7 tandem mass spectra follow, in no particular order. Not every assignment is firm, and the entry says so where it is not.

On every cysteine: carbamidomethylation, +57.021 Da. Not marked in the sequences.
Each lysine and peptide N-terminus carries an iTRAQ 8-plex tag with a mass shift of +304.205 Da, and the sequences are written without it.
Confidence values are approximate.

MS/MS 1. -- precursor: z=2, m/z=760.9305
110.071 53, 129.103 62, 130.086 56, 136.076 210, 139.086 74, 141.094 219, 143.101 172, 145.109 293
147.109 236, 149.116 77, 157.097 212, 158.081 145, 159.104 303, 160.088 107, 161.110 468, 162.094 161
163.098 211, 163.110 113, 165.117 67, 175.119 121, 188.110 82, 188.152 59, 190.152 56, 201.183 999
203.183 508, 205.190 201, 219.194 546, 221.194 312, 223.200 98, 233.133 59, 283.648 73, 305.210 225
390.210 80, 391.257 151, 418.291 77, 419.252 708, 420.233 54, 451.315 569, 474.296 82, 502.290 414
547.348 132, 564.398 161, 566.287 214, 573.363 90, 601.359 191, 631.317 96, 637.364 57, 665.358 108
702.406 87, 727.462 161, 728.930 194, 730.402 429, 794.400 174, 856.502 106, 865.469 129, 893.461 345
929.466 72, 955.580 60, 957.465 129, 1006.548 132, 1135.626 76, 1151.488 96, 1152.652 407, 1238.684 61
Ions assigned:
* 451.315 = y1 +K
* 564.398 = y2 +I
* 727.462 = y3 +Y
* 856.502 = y4 +E
* 955.580 = y5 +V
* 419.252 = b1 +N
* 566.287 = b2 +M[Oxidation]
* 665.358 = b3 +V
* 794.400 = b4 +E
* 957.465 = b5 +Y
* 502.290 = b2-64
* 601.359 = b3-64
* 730.402 = b4-64
* 893.461 = b5-64
* 1006.548 = b6-64
* 391.257 = a1
* 637.364 = a3
* 929.466 = a5
* 728.930 = parent-64(2+)
* 136.076 = imm Y
* 305.210 = whole tag
Leading candidate: NM[Oxidation]VEYIK
Certainty: strong

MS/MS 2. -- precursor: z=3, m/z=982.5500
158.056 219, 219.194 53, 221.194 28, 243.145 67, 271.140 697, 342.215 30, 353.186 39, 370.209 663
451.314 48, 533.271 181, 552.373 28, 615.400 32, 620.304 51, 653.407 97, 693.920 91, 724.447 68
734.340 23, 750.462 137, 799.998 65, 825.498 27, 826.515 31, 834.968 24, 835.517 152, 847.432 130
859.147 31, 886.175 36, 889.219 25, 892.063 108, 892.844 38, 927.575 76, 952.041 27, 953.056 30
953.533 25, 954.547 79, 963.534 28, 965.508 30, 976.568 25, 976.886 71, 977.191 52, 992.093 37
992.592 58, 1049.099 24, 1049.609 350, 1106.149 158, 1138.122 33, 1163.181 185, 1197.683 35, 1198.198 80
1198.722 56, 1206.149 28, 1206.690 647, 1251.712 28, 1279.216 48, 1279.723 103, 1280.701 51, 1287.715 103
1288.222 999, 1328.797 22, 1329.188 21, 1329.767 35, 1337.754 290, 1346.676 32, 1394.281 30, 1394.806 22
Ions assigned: no ion series assigned
Leading candidate: unidentified

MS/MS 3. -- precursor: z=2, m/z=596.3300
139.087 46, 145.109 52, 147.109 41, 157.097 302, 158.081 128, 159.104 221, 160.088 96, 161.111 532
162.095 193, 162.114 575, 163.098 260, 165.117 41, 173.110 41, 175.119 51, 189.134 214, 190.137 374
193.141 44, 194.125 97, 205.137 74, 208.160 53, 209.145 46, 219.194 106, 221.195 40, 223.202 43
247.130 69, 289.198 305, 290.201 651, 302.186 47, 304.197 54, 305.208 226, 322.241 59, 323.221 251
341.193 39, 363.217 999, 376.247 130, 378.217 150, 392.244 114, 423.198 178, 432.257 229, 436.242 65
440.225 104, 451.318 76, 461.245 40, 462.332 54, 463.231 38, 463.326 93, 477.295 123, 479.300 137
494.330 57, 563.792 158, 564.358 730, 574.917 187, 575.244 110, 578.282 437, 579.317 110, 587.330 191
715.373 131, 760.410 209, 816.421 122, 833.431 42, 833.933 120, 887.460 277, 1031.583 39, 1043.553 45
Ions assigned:
* 175.119 = y1 +R
* 432.257 = y4 +GIS
* 715.373 = y7 +PAD
* 816.421 = y8 +T
* 376.247 = b1 +A
* 477.295 = b2 +T
* 760.410 = b5 +PAD
* 587.330 = parent-18(2+)
Leading candidate: ATPADGISR
Certainty: weak

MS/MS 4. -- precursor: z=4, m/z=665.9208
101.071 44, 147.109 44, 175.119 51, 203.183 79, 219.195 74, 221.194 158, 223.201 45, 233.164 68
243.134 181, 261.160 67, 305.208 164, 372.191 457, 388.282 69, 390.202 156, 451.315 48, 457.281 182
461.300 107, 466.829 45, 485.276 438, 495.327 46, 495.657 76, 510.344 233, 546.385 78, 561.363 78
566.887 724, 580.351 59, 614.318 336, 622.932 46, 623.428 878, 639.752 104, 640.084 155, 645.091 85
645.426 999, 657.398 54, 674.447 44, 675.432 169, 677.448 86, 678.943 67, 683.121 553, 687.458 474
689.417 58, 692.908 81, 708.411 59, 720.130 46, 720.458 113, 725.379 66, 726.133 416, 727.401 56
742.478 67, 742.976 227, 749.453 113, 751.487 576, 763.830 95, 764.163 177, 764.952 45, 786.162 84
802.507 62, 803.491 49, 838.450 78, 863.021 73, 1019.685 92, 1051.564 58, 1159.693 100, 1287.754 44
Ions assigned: no ion series assigned
Leading candidate: not identified

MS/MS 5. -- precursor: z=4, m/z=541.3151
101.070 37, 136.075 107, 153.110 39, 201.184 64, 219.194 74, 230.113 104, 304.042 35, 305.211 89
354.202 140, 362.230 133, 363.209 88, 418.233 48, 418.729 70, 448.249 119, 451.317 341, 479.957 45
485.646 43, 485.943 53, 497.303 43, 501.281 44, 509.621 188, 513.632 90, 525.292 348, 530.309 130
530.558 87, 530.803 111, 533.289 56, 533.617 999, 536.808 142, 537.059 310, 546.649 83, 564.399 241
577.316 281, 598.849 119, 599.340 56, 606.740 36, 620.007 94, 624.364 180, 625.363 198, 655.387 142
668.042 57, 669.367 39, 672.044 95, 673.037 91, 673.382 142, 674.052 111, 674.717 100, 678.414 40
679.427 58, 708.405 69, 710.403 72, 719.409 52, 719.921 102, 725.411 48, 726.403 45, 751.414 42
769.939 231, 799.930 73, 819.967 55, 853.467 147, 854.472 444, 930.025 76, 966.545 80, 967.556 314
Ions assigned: no ion series assigned
Leading candidate: no confident match

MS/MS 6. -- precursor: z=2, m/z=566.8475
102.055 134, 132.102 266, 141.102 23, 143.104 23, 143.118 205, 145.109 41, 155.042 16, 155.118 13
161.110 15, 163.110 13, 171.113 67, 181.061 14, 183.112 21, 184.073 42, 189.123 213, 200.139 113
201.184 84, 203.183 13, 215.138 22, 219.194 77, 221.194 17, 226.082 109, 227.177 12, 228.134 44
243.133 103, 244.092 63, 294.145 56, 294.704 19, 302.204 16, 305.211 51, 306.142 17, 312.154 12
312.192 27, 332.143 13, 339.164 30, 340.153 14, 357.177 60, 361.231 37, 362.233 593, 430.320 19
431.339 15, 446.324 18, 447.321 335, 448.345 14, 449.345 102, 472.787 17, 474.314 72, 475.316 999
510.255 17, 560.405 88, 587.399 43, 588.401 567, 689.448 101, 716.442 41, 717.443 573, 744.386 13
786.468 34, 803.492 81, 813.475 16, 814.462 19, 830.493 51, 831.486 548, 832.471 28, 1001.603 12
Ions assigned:
* 132.102 = y1 +L
* 189.123 = y2 +G
* 302.204 = y3 +L
* 362.233 = b1 +G
* 475.316 = b2 +I
* 588.401 = b3 +L
* 717.443 = b4 +E
* 831.486 = b5 +N
* 171.113 = y2-18
* 813.475 = b5-18
* 814.462 = b5-17
* 447.321 = a2
* 560.405 = a3
* 689.448 = a4
* 803.492 = a5
* 200.139 = int. NL-28
* 215.138 = int. LE-28
* 226.082 = int. EN-18
* 227.177 = int. IL
* 228.134 = int. NL
* 243.133 = int. LE
* 244.092 = int. EN
* 339.164 = int. LEN-18
* 357.177 = int. LEN
* 102.055 = imm E
* 305.211 = whole tag
Leading candidate: GILENLGL
Certainty: strong

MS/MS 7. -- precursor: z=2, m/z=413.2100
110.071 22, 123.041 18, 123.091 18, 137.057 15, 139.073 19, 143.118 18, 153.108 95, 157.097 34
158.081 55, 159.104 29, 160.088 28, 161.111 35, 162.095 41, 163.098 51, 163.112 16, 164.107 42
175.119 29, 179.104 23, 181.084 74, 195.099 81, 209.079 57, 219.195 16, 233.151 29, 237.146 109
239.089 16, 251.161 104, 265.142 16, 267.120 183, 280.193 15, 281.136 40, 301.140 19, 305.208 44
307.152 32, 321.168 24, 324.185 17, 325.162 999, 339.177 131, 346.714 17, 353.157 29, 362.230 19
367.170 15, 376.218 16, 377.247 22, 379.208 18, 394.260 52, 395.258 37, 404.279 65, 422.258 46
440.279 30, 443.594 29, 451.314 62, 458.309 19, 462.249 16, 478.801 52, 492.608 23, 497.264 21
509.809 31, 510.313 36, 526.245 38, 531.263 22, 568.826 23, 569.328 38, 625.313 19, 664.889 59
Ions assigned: no ion series assigned
Leading candidate: not identified

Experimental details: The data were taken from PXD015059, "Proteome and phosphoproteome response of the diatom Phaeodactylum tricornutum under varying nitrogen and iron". The sample material stems from Phaeodactylum tricornutum. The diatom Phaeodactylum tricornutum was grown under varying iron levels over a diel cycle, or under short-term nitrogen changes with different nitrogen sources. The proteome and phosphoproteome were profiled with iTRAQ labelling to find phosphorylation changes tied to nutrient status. The protein sample was treated with trypsin for digestion. Acquired on LTQ Orbitrap Velos.